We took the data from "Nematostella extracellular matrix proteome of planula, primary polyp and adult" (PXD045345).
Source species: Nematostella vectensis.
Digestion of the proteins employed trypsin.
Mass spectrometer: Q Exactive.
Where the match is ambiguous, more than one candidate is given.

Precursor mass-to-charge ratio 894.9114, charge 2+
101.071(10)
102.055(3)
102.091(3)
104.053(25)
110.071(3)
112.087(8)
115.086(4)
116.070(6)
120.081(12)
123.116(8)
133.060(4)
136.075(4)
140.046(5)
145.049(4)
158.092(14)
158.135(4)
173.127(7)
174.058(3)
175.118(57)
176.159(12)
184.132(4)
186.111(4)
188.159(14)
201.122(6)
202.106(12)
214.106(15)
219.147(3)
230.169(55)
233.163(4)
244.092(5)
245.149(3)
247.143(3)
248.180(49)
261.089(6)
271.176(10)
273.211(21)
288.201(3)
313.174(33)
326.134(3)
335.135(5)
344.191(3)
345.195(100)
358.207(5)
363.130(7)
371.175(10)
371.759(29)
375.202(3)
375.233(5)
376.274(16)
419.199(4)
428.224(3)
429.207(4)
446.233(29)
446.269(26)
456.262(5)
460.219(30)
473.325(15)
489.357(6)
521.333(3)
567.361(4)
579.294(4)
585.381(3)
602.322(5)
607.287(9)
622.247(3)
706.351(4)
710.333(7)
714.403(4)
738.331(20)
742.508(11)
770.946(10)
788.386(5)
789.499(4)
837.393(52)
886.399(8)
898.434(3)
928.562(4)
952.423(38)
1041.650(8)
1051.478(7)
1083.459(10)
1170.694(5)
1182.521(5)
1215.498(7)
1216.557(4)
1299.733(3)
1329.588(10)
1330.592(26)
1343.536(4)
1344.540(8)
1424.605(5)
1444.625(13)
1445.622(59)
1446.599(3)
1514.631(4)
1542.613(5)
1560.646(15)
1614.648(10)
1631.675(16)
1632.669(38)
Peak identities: 102.055 [immonium E], 104.053 [immonium M], 112.087 [immonium R-NH3], 120.081 [immonium F], 158.092 [y1-NH3], 175.118 [y1], 230.169 [intact tag], 271.176 [y2-NH3], 288.201 [y2], 345.195 [b1], 358.207 [y3-NH3], 375.233 [y3], 419.199 [y7++], 446.269 [y4], 460.219 [b2], 579.294 [a3], 607.287 [b3], 706.351 [y6], 710.333 [a4], 738.331 [b4], 837.393 [b5], 886.399 [precursor-NH3++], 952.423 [b6], 1051.478 [y9], 1083.459 [b7], 1182.521 [y10], 1329.588 [y11], 1343.536 [b9], 1444.625 [y12]
Call: (+229.16)-N(+0.98)DFMVDMMEASLR
Match confidence: firm
Modified residues: a TMT 6/10/11-plex tag on the N-terminus and deamidation on N1 | Explained intensity: 45% | Bond coverage: 11 of 12 | Source protein: Translocon-associated protein subunit alpha (NEMVEDRAFT_v1g90748, A7RRI8) | Taxon: Nematostella vectensis | Precursor neutral mass: 1787.808 Da | Order not shown by the fragments: M8-E9